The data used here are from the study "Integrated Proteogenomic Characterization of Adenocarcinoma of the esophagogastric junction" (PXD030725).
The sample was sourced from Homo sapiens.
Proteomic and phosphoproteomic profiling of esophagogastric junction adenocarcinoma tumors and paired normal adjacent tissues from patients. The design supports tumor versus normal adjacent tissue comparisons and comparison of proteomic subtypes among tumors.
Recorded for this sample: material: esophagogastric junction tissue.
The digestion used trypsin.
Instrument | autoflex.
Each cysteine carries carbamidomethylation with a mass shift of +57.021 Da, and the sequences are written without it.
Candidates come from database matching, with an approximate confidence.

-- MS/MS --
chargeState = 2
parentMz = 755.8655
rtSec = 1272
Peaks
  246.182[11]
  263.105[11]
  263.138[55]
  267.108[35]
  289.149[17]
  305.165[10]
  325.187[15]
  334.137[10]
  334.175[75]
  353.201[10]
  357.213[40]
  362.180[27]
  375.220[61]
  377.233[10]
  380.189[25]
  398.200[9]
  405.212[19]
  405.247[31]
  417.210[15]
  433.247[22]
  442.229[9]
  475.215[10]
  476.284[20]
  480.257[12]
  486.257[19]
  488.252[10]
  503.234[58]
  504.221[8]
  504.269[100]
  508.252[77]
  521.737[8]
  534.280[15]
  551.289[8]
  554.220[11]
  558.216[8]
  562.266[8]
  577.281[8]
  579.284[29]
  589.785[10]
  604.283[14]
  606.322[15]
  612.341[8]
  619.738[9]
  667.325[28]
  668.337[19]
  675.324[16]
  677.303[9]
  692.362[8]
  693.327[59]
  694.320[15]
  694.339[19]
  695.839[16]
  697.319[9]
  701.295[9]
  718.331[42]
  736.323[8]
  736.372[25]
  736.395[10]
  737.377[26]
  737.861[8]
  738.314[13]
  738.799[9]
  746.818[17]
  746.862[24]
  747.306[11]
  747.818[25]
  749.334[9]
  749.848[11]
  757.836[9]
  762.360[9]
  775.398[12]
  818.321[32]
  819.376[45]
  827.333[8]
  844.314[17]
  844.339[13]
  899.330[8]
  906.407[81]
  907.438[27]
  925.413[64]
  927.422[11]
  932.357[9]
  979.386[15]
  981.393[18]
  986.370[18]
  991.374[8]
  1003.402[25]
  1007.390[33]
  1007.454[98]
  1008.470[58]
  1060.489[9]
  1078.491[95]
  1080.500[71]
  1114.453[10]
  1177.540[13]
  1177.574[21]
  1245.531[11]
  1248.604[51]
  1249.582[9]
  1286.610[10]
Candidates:
  VYAVATSTNTPCAR	0.99
PTMs: only the fixed ones
Molecular formula: C63H103N19O22S
Bonds covered: 9 of 13
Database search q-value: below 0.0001
Protein: Cleavage and polyadenylation specificity factor subunit 1 (CPSF1, Q10570)
Residues: 1033-1046
Species: Homo sapiens
Observed mass: 1509.716 Da
Matched peaks: 1007.454 is y9 | 1078.491 is y10 | 906.407 is y8 | 334.175 is b3 | 503.234 is y4 | 263.138 is b2 | 1248.604 is y12 | 819.376 is y7 | 718.331 is y6 | 405.247 is a4 | 907.438 is b9 | 746.862 is p-18(2+) | 433.247 is b4 | 1177.574 is y11 | 405.212 is internal YAVA | 604.283 is y5 | 775.398 is b8-18 | 701.295 is y6-17 | 697.319 is y13-18(2+) | 1060.489 is y10-18 | 692.362 is b7